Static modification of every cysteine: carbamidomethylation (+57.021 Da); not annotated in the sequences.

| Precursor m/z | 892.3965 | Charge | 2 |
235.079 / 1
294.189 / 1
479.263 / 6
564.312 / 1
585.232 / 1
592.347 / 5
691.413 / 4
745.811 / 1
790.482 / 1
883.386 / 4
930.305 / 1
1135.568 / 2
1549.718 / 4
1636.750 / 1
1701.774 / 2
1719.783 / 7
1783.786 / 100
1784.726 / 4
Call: M(ox)SGGGQDDDDVVINAFK - highly likely, 90%
Monoisotopic mass: 1782.7730 Da; Error: +3.0 ppm; Explained intensity: 88%; Cleavages seen: 7 of 16; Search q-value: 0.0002; Precursor neutral mass: 1782.778 Da; Residues the ladder does not order: G3-D7, N14-K17
Matched peaks: y4 (479.263); b7-CH4SO (585.232); y5 (592.347); y6 (691.413); y7 (790.482); precursor-H2O++ (883.386); b10-CH4SO (930.305); y10 (1135.568); y15 (1549.718); y16 (1636.750); precursor (1783.786)

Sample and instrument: Digestion protease: trypsin. Measured on timsTOF Pro.